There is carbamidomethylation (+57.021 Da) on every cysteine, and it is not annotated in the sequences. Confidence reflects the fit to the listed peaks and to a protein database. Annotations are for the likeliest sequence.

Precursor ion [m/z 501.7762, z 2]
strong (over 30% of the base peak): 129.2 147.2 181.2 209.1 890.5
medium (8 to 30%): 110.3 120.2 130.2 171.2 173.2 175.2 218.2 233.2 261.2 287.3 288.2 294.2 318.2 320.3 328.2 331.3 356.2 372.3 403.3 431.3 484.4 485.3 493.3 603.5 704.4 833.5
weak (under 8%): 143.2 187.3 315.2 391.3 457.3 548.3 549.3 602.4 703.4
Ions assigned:
147.2 → y1
218.2 → y2
331.3 → y3
602.4 → y6
703.4 → y7
171.2 → b2
129.2 → y1-18
143.2 → a2
Suggested sequence: LGETGDVIAK (prob. 0.99)
Chemical formula: C43H75N11O16; Precursor error: -1.5 ppm; Backbone bonds with an ion: 6 of 9; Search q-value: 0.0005

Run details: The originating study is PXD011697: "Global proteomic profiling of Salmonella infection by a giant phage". Material from Salmonella phage SPN3US was analysed. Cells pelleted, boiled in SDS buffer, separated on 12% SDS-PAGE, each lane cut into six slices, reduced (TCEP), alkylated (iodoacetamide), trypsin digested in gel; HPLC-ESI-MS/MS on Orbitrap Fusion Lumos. Conditions of this sample: material: cells; medium: M9CA medium with glucose. The digest was prepared with trypsin. Spectra were acquired on Orbitrap Fusion Lumos. Expect fragment mass errors of up to 0.5 m/z.